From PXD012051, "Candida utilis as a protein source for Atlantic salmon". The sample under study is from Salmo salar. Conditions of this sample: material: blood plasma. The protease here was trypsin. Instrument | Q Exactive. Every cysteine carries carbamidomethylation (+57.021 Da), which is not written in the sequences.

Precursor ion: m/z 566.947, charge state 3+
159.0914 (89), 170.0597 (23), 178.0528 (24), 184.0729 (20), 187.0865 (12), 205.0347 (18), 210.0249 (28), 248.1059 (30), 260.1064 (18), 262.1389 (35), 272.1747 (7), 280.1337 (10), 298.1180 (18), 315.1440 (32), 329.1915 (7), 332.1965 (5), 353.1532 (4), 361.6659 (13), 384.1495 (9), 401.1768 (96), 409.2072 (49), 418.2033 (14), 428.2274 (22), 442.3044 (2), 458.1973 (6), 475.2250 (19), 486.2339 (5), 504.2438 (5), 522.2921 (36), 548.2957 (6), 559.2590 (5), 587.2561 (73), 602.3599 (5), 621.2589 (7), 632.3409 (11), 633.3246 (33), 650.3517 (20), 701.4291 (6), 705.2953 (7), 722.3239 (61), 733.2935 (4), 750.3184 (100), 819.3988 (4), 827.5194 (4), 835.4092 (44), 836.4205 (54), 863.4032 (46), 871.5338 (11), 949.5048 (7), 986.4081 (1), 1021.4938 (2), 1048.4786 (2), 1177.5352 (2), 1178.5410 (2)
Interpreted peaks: immonium W = 159.0914, y_2 = 262.1389, WQ internal = 315.1440, b_3-17 = 384.1495, b_3 = 401.1768, y_3 = 409.2072, LWQ internal = 428.2274, QIFD internal = 504.2438, y_4 = 522.2921, a_4 = 559.2590, b_4 = 587.2561, y_5-18 = 632.3409, y_5-17 = 633.3246, y_5 = 650.3517, a_5 = 722.3239, b_5-17 = 733.2935, b_5 = 750.3184, y_6-17 = 819.3988, a_6 = 835.4092, y_6 = 836.4205, b_6 = 863.4032, y_7 = 949.5048, b_8 = 1177.5352, b_8 13C = 1178.5410
Possible identities:
  REDWYLWQIFDK | high
Modified residues: none | Monoisotopic mass: 1697.8202 Da | Share of listed intensity explained: 72% | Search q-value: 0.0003 | Precursor neutral mass: 1697.819 Da | Stretches of unproven order: R1-D3, D11-K12